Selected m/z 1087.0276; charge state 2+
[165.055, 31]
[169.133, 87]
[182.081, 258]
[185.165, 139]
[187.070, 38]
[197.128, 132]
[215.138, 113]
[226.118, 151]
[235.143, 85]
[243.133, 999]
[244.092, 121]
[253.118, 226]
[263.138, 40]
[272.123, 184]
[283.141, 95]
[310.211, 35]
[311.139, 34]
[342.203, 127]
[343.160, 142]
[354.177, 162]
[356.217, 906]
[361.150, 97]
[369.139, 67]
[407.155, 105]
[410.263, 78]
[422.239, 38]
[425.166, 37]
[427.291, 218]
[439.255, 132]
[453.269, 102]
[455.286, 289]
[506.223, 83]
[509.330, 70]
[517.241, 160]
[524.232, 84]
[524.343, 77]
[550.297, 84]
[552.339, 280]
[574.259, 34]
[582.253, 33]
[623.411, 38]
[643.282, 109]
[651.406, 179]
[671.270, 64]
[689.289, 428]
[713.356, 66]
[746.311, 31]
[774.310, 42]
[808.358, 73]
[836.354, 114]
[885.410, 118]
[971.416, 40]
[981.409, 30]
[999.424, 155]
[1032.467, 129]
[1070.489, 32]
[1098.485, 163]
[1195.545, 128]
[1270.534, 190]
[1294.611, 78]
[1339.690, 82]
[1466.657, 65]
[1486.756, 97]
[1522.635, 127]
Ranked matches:
- LELVPVPQGAYGDFYVGDAY - firm
Precursor mass error: -0.4 ppm
Neutral mass: 2172.041 Da
Interpreted peaks: internal VP-CO (169.13) | y1 (182.08) | internal DA (187.07) | internal VP (197.13) | a2 (215.14) | internal PQ (226.12) | internal YV-CO (235.14) | b2 (243.13) | internal GDA (244.09) | y2 (253.12) | internal YV (263.14) | internal VGD (272.12) | internal PQG (283.14) | internal LVP (310.21) | internal FY (311.14) | internal ELV (342.20) | internal VGDA (343.16) | internal PQGA (354.18) | b3 (356.22) | y4-H2O (407.16) | internal PVPQ (422.24) | y4 (425.17) | a4 (427.29) | internal ELVP (439.26) | b4 (455.29) | y5-H2O (506.22) | internal PQGAY (517.24) | y5 (524.23) | a5 (524.34) | internal PVPQGA (550.30) | b5 (552.34) | internal PQGAYG (574.26) | a6 (623.41) | b6 (651.41) | b13 (1339.69) | b14 (1486.76) | y14 (1522.64)

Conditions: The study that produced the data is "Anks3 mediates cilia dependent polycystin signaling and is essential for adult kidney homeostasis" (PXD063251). Sample: Mus musculus. The study asks how Anks3 mediates cilia-dependent polycystin signaling in the kidney. Anks3 was immunoprecipitated from primary kidney cell cultures of an inducible Pkd1 conditional mouse line, with (Pkd1 knockout) or without (wild type) in vitro doxycycline induction, three mice each. The Anks3 interactors and phosphorylation changes were compared by label-free proteomics. Recorded for this sample: strain: Pkd1 flox/flox; Pax8rtTA; TetOCre; material: primary kidney cell culture; extract: anti-Anks3 immunoprecipitate, 75 kDa gel band. Proteins were cut into peptides with trypsin. Instrument used: Q Exactive Plus.